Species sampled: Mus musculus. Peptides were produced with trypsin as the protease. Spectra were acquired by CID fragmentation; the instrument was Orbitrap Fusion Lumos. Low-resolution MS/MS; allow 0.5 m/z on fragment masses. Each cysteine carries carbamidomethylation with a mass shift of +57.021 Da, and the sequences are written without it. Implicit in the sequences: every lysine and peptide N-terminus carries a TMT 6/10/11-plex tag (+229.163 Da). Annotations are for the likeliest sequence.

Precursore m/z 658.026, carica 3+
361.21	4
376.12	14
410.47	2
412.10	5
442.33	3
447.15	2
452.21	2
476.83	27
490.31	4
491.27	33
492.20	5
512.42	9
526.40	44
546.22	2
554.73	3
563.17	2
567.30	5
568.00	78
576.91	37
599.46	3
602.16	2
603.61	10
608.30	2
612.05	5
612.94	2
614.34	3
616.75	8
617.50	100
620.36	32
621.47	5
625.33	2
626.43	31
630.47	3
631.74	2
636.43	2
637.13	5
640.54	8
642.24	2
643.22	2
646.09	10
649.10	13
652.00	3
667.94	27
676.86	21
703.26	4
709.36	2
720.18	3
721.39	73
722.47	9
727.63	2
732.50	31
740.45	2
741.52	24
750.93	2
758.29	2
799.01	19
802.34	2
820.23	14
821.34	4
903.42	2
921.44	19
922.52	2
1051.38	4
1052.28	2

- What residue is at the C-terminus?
  The residue is lysine (K).

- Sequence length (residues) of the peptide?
  It has 13 residues.

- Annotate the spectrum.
    376.12 y1
  491.27 y2
  620.36 y3
  721.39 y4
  361.21 y4++
  921.44 y6
  476.83 b6++
  526.40 b7++
  576.91 b8++
  626.43 b9++
  676.86 b10++
  741.52 b11++
  799.01 b12++
  903.42 y6-H2O
  568.00 b8-H2O++
  617.50 b9-H2O++
  667.94 b10-H2O++
  732.50 b11-H2O++
  492.20 y2 13C
  621.47 y3 13C
  722.47 y4 13C
  922.52 y6 13C

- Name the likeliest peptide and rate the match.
  - ILHDDEVTVTEDK | 99%